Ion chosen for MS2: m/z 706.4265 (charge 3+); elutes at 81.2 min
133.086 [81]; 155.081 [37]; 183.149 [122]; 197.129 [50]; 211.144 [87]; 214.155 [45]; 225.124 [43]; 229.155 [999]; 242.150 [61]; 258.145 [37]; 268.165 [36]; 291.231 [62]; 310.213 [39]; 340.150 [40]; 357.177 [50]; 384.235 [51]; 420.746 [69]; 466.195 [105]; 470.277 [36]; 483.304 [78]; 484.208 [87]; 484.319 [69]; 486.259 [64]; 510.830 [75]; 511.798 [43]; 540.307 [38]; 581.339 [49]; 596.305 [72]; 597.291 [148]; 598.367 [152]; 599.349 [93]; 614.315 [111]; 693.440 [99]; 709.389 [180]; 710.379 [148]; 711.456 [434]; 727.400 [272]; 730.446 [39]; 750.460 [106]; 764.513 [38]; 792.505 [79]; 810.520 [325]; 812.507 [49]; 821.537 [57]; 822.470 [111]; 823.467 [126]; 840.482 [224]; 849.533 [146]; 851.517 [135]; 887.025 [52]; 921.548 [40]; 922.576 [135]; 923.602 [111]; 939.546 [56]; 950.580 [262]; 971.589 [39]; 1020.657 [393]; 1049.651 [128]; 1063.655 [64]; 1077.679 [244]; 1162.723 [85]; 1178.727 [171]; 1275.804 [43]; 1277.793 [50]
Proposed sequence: QLDSGLLLVTGPLVINRVPL (prob. 99%)
Modifications: none
Error: -2.0 ppm
Share of listed intensity explained: 69%
Bonds covered: 13 of 19
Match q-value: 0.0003
From protein: Large ribosomal subunit protein eL6 (Rpl6, P47911)
Residues: 175-194
Species: Mus musculus
Explained peaks: 229.155 is y2, 711.456 is y6, 1020.657 is y9, 810.520 is y7, 727.400 is b7, 1077.679 is y10, 840.482 is b8, 709.389 is b7-H2O, 1178.727 is y11, 598.367 is y5, 710.379 is b7-NH3, 597.291 is b6-NH3, 923.602 is y8, 614.315 is b6, 822.470 is b8-H2O, 693.440 is int PLVINR, 484.208 is b5-NH3, 211.144 is y2-H2O, 483.304 is int VINR, 510.830 is y9^2+, 596.305 is b6-H2O, 242.150 is b2, 939.546 is b9, 887.025 is b17-NH3^2+, 384.235 is int INR, 1277.793 is y12, 197.129 is int VP, 357.177 is b3, 581.339 is y5-NH3, 214.155 is a2, 225.124 is b2-NH3, 340.150 is b3-NH3, 921.548 is b9-H2O, 310.213 is y3-H2O, 155.081 is int GP, 258.145 is int SGL, 268.165 is int GPL

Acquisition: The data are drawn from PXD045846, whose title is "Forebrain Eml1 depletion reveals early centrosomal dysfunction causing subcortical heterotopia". Organism of origin: Mus musculus. The sample: strain: Neuro2A; material: cells; genotype: BioID-EML1 wild type; treatment: biotin; dose: 0.05 mM; extract: streptavidin pull-down of biotinylated proteins. Digestion protease: trypsin. Data were collected with HCD fragmentation on Q Exactive.